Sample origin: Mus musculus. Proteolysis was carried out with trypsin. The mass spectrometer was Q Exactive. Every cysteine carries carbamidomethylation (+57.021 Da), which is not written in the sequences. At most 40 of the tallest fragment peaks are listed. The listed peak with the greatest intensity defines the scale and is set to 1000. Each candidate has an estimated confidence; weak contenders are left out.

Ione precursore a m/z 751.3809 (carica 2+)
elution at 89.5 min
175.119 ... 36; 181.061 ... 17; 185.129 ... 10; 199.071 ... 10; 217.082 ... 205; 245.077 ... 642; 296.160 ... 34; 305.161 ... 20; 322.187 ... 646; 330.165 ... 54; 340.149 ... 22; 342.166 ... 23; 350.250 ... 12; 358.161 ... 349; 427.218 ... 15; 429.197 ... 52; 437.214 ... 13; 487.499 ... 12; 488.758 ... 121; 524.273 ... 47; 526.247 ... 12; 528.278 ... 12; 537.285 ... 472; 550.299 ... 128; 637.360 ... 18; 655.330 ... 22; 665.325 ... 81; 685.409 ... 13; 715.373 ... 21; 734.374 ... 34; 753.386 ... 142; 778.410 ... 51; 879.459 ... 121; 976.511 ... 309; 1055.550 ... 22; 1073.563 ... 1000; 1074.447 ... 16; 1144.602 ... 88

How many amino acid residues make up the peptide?
It contains 13 residues.

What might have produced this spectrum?
DELAPPTLDLDFR [almost certain]

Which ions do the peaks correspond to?
1073.563	y9
322.187	y2
245.077	b2
537.285	y9²⁺
358.161	b3
976.511	y8
217.082	a2
550.299	y4
488.758	y8²⁺
879.459	y7
1144.602	y10
665.325	y5
330.165	a3
429.197	b4
778.410	y6
524.273	PPTLD internal
175.119	y1
296.160	PPT internal
655.330	PTLDLD internal
1055.550	y9-H2O
340.149	b3-H2O
305.161	y2-NH3
637.360	PPTLDL internal
427.218	PTLD internal
437.214	y3
526.247	b5
528.278	y9-H2O²⁺
185.129	LA internal